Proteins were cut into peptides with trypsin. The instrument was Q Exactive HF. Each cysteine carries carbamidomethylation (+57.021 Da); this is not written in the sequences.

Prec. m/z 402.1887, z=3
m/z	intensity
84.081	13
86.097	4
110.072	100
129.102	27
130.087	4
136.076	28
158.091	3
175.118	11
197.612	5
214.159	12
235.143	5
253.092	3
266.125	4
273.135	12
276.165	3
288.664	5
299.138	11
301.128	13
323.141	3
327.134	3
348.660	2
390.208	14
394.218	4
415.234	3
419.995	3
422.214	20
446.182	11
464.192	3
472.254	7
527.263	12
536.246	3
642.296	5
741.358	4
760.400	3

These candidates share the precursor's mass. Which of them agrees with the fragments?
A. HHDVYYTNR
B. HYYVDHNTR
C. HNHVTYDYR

The answer is B, HYYVDHNTR.

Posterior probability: 0.99
Fragment annotation:
y_1	175.118
y_2	276.165
y_3	390.208
y_4	527.263
y_5	642.296
y_6	741.358
b_2	301.128
b_3	464.192
y_1-NH3	158.091
b_3-H2O	446.182
a_2	273.135
int DH	253.092
int YY-CO	299.138
int YY	327.134
immonium H	110.072
immonium Y	136.076